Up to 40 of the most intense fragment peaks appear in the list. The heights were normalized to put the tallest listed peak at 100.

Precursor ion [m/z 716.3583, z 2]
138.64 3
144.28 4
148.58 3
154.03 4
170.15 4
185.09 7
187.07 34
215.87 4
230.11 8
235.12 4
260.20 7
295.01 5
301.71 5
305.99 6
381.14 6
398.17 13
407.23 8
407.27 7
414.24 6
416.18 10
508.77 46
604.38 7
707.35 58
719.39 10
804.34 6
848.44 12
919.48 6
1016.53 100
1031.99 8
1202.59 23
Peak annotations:
* 187.07 = internal GE
* 230.11 = b2
* 260.20 = y2
* 398.17 = b4-H2O
* 416.18 = b4
* 508.77 = y10^2
* 604.38 = y6
* 707.35 = p-H2O^2
* 719.39 = y7
* 848.44 = y8
* 919.48 = y9
* 1016.53 = y10
* 1202.59 = y12
Putative peptide: QTGEPAEDTSGVIK [firm]
Modifications: none
Theoretical neutral mass: 1430.6889 Da
Precursor mass error: +9.2 ppm
Protein match: tRNA-dihydrouridine(20) synthase [NAD(P)+]-like (DUS2, Q9NX74)
Protein positions: 341-354
Taxon: Homo sapiens
Order not fixed by the main ion series: Q1-T2, G3-E4, T9-V12, I13-K14

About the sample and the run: The biological source of the sample is Homo sapiens. MS2 fragmentation method: HCD.